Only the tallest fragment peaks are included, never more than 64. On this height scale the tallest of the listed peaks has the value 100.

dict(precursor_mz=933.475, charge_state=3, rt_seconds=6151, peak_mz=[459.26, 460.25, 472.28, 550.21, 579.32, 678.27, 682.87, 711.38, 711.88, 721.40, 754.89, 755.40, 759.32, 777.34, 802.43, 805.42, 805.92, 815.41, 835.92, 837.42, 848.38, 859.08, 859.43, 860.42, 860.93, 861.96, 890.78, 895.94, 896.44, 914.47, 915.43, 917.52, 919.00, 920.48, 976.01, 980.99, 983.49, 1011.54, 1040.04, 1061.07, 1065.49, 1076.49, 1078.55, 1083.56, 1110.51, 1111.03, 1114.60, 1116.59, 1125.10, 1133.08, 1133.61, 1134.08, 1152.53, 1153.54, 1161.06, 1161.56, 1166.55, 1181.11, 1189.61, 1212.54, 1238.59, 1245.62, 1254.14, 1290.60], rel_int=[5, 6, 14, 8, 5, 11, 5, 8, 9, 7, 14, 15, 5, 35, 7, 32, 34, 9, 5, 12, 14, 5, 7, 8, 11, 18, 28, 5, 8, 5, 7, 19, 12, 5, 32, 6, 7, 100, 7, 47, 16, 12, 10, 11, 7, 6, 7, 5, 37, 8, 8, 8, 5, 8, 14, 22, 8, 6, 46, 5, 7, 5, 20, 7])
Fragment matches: {"y9^2": 459.26, "b5": 550.21, "y5": 579.32, "b6": 678.27, "y13^2": 682.87, "y14^2": 711.38, "y14^2 M+1": 711.88, "y7": 721.40, "y15^2": 754.89, "y15^2 M+1": 755.40, "b7-H2O": 759.32, "b7": 777.34, "y16^2": 805.42, "y16^2 M+1": 805.92, "b8": 848.38, "y17^2": 861.96, "y25^3": 890.78, "y9": 917.52, "y19^2": 976.01, "y20^2": 1011.54, "y21^2": 1061.07, "b10": 1076.49, "y22-NH3^2": 1116.59, "y22^2": 1125.10, "y23-NH3^2": 1181.11, "y23^2": 1189.61, "y24-NH3^2": 1245.62, "y24^2": 1254.14}
Putative peptide: GAYEEQVADLITSGGFDKPVAAFISGR
Confidence: probable, 90%
Modifications: none; Chemical formula: C125H192N32O41; Monoisotopic mass: 2797.3923 Da; Share of listed intensity explained: 66%; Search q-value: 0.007; Termini: one end was not made by the enzyme

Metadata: Protein digestion was performed with trypsin. Acquired on LTQ Orbitrap Velos with CID.